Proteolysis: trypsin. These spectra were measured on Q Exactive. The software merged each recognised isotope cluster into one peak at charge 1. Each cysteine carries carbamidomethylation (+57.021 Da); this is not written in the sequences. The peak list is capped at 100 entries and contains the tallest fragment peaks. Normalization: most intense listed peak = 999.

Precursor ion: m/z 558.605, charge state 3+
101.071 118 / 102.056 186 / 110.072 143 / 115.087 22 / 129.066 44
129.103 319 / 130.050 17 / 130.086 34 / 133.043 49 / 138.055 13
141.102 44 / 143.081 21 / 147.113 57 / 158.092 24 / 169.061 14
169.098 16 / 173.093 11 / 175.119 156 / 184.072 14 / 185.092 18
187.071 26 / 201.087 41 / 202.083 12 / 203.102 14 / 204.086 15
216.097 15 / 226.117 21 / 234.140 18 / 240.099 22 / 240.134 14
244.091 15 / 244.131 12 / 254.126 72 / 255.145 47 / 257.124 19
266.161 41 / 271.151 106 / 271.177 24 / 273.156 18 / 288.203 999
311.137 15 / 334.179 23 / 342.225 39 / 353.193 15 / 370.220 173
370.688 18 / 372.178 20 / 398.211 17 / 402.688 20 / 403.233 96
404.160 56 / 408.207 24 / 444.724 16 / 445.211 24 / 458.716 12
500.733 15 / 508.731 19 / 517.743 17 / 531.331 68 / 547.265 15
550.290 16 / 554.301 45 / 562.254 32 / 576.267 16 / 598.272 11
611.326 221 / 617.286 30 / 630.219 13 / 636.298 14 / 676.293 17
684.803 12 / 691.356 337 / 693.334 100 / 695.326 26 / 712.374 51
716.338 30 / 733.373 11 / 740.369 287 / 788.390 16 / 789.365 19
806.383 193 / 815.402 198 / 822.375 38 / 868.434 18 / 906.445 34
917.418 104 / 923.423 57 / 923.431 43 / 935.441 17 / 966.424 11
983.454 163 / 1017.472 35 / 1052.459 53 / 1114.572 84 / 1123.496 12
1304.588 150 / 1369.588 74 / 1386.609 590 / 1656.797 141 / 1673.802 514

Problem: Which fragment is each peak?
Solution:
* 288.203 = y2
* 1386.609 = b12
* 1673.802 = precursor
* 691.356 = y5
* 740.369 = b7
* 611.326 = b6
* 806.383 = y6
* 102.056 = Imm-E
* 370.220 = b3
* 983.454 = b9
* 175.119 = y1
* 1304.588 = y11
* 101.071 = Imm-Q
* 271.151 = b2
* 917.418 = y7-NH3
* 693.334 = y12-H2O^2
* 403.233 = y3
* 1369.588 = b12-NH3
* 254.126 = b2-NH3
* 531.331 = y4
* 404.160 = DCK internal
* 712.374 = a7
* 133.043 = Imm-C(cam)
* 554.301 = b5
* 342.225 = a3
* 187.071 = GE internal
* 158.092 = y1-NH3
* 271.177 = y2-NH3
* 234.140 = b4^2
* 370.688 = b7^2
* 185.092 = PS internal
* 868.434 = b8
* 216.097 = QD-CO internal
* 353.193 = b3-NH3
* 244.091 = QD internal
* 169.061 = GE-H2O internal
* 636.298 = b11^2
* 684.803 = b12-H2O^2
* 458.716 = y7-H2O^2
* 244.131 = KD internal
* 966.424 = b9-NH3

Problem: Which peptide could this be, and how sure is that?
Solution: NRVPSGEQDCKDIR
Assignment confidence: confident